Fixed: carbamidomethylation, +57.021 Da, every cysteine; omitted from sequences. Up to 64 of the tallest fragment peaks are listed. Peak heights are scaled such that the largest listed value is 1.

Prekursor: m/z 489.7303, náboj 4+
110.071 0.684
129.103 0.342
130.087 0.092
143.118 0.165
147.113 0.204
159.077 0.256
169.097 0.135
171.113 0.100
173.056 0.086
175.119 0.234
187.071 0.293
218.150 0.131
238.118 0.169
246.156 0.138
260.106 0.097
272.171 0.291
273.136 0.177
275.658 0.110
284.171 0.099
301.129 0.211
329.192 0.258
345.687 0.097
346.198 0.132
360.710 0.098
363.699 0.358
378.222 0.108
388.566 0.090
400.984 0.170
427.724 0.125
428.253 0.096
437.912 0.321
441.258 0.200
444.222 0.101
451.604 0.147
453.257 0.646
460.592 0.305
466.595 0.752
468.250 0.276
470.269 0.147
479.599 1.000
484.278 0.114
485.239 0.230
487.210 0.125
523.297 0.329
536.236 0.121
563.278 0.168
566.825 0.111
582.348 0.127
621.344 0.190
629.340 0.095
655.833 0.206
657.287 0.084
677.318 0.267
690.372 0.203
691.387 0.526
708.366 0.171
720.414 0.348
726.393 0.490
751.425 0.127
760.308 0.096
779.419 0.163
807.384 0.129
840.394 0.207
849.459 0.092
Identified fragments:
173.056: b2
175.119: y1
272.171: y2
329.192: y3
363.699: y7++
427.724: y9++
444.222: y4
485.239: y10++
487.210: b5
563.278: y12++
629.340: y6
657.287: b7
708.366: y7-H2O
726.393: y7
779.419: y8-H2O
Shortlist: {"GDKGEP(+15.99)GSSGVDGAPGKDGPR": "70%", "something unlisted": "30%"}

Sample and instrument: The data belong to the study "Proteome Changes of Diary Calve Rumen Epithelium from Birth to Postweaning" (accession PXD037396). The biological source of the sample is Bos taurus. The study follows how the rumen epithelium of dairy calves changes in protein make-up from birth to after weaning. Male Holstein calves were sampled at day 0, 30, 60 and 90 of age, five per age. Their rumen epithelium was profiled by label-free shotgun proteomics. Conditions of this sample: strain: Holstein; material: rumen epithelium. enzyme=trypsin. Instrument: Q Exactive HF; fragmentation: HCD.